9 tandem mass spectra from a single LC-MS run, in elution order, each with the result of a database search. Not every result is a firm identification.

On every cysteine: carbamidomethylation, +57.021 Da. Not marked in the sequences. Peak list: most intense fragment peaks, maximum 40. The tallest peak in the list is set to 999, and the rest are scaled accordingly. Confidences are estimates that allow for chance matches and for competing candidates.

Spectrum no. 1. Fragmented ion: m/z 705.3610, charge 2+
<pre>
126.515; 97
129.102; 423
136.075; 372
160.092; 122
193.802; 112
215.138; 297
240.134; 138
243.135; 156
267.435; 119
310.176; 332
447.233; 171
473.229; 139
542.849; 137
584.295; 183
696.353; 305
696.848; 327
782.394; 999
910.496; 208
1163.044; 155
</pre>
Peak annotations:
310.176	y2
447.233	y3
584.295	y4
782.394	y6
910.496	y7
243.135	b2
129.102	y1-H2O
215.138	a2
696.353	parent-H2O++
696.848	parent-NH3++
473.229	int. PTHH
136.075	imm. Y
Sequence: ELEQKPTHHYK
Match probability: 99%
Mods: none
Formula: C63H96N18O19
Protein's organism: Homo sapiens
Measured neutral mass: 1408.707 Da

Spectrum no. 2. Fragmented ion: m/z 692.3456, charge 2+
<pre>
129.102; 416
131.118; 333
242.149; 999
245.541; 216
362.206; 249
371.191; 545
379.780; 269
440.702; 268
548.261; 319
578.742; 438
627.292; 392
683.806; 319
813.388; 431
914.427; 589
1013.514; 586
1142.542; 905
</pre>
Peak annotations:
362.206	y3
548.261	y5
813.388	y7
914.427	y8
1013.514	y9
1142.542	y10
242.149	b2
371.191	b3
129.102	y1-H2O
627.292	y11-NH3++
Sequence: LQEVTHQGENTK
Match probability: 99%
Mods: none
Formula: C57H94N18O22
Protein's organism: Homo sapiens
Measured neutral mass: 1382.677 Da

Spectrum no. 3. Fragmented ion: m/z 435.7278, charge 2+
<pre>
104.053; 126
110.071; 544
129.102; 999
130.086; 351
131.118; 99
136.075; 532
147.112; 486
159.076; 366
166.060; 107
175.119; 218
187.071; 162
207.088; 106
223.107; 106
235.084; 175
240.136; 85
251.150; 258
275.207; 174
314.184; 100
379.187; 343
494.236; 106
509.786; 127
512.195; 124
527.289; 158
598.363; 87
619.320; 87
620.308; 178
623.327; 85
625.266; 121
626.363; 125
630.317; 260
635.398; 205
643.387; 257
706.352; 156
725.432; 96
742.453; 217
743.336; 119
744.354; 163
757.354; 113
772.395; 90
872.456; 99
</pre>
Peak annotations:
147.112	y1
620.308	y5
379.187	y6++
251.150	b2
494.236	b4
129.102	y1-H2O
130.086	y1-NH3
512.195	int. HDQM
104.053	imm. M
110.071	imm. H
Sequence: LHDQMVK
Match probability: 99%
Mods: none
Formula: C37H63N11O11S
Protein's organism: Homo sapiens
Measured neutral mass: 869.441 Da

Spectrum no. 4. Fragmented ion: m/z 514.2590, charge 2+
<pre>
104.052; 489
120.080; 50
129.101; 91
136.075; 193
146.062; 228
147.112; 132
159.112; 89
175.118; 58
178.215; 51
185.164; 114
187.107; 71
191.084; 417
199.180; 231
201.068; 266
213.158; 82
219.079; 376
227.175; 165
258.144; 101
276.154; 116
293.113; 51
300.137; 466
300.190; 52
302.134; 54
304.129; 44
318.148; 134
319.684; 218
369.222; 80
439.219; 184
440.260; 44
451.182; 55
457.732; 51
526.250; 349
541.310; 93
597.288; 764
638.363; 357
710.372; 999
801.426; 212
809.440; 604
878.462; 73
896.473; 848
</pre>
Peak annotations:
147.112	y1
276.154	y2
439.219	y3
526.250	y4
597.288	y5
710.372	y6
809.440	y7
896.473	y8
219.079	b2
318.148	b3
129.101	y1-H2O
258.144	y2-H2O
878.462	y8-H2O
201.068	b2-H2O
300.137	b3-H2O
191.084	a2
159.112	int. SV-CO
185.164	int. VL-CO
187.107	int. SV
213.158	int. VL
293.113	int. YE
300.190	int. SVL
451.182	int. ASYE
104.052	imm. M
136.075	imm. Y
Sequence: MSVLASYEK
Match probability: 99%
Mods: none
Formula: C45H74N10O15S
Protein's organism: Homo sapiens
Measured neutral mass: 1026.503 Da
Probable second peptide in the scan: IIYPTAPPR (2+, m/z 514.30): y1 175.118, b2 227.175, y3 369.222, y4 440.260, y5 541.310, y6 638.363, y7 801.426

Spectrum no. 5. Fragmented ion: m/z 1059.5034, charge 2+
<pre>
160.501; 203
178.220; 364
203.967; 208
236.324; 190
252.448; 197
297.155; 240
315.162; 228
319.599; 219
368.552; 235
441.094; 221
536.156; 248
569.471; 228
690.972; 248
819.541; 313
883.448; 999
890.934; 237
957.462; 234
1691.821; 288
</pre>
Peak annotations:
883.448	y8
315.162	b4
297.155	b4-H2O
Sequence: AATAIMCDLCKPPPQESTK
Match probability: 60%
Runners-up: something unlisted - 40%
Measured neutral mass: 2116.992 Da

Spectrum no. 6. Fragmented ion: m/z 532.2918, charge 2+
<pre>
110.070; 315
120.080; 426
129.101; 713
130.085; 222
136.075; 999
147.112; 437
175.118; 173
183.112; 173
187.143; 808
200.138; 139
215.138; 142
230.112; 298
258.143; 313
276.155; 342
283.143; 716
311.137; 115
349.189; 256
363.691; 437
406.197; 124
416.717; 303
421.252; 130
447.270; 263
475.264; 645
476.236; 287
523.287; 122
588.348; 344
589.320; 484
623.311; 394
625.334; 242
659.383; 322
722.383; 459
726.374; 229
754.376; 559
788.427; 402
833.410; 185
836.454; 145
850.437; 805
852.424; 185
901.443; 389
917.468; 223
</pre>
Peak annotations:
147.112	y1
276.155	y2
476.236	y4
589.320	y5
726.374	y6
363.691	y6++
475.264	b4
588.348	b5
659.383	b6
788.427	b7
917.468	b8
129.101	y1-H2O
130.085	y1-NH3
258.143	y2-H2O
447.270	a4
523.287	parent-H2O++
110.070	imm. H
Sequence: (pyro)-QLLHLAEEK
Match probability: 99%
Mods: cyclisation to pyroglutamate on the N-terminus
Formula: C48H78N12O15
Protein's organism: Homo sapiens
Measured neutral mass: 1062.569 Da
Probable second peptide in the scan: TIQVSDFVR (2+, m/z 532.79): y1 175.118, b2 215.138, y3 421.252, y5 623.311, y6 722.383, y7 850.437

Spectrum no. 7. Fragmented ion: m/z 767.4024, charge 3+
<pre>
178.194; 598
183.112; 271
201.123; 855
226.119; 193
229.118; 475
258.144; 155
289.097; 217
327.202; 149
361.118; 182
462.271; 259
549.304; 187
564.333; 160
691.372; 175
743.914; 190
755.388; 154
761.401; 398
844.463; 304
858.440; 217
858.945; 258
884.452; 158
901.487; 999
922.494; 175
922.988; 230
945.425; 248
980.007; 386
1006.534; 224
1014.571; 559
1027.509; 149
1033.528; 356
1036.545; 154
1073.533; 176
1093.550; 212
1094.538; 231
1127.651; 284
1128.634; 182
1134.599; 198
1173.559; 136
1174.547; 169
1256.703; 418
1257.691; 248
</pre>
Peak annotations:
844.463	y7
901.487	y8
1014.571	y9
1127.651	y10
564.333	y10++
1256.703	y11
743.914	y13++
858.440	y15++
922.494	y16++
980.007	y17++
1036.545	y18++
229.118	b2
945.425	b8
1173.559	b10
258.144	y2-H2O
884.452	y8-NH3
201.123	a2
761.401	parent-H2O+++
361.118	int. NDM
858.945	y15++ 13C
922.988	y16++ 13C
Sequence: EVLDKNDMVELLGPRPFAEK
Match probability: 99%
Mods: none
Formula: C102H166N26O32S
Protein's organism: Homo sapiens
Measured neutral mass: 2299.185 Da
Probable second peptide in the scan: GCALQCAILSPAFK (2+, m/z 768.39): b3 289.097, y4 462.271, y5 549.304, y9 1006.534, y10 1134.599

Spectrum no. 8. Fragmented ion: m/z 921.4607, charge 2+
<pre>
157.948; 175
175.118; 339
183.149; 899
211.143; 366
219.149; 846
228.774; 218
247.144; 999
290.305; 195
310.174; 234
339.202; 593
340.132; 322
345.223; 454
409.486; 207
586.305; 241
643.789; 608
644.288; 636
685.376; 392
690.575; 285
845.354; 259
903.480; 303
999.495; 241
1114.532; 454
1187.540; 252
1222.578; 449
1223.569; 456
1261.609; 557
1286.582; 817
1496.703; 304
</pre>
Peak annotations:
310.174	y2
845.354	y6
1286.582	y11
643.789	y11++
1496.703	y13
247.144	b2
1222.578	y11-CH4SO
219.149	a2
644.288	y11++ 13C
Sequence: VFVPLPGSTVM(ox)LCDYK
Match probability: 90%
Mods: oxidation on M11
Formula: C84H132N18O24S2
Protein's organism: Homo sapiens
Measured neutral mass: 1840.907 Da

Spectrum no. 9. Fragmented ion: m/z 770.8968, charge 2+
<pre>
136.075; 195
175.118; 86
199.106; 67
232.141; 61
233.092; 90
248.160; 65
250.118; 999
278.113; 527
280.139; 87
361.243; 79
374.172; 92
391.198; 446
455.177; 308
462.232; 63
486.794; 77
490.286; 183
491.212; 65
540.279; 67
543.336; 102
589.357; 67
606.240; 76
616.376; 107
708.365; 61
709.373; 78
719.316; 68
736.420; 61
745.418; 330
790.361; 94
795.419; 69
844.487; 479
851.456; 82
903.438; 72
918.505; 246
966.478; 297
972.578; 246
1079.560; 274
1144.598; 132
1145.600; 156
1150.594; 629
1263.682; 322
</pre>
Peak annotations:
248.160	y2
361.243	y3
490.286	y4
589.357	y5
736.420	y6
851.456	y7
966.478	y8
1079.560	y9
540.279	y9++
1150.594	y10
1263.682	y11
278.113	b2
391.198	b3
462.232	b4
374.172	b3-NH3
250.118	a2
491.212	int. LDDF
136.075	imm. Y
Sequence: NYIALDDFVEITK
Match probability: 99%
Mods: none
Formula: C71H109N15O23
Protein's organism: Homo sapiens
Measured neutral mass: 1539.779 Da

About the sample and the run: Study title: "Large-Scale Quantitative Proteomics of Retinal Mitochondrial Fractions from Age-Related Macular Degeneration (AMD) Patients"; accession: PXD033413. organism=Homo sapiens. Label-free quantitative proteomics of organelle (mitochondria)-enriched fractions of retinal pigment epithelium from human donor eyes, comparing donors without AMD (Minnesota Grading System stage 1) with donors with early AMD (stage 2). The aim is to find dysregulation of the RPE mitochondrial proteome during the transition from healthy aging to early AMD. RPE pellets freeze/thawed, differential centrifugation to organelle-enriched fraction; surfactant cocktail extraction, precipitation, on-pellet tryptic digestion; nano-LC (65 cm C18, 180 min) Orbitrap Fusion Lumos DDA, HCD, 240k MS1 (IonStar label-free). Proteins were subjected to digestion with trypsin. Note that the instrument was Orbitrap Fusion Lumos.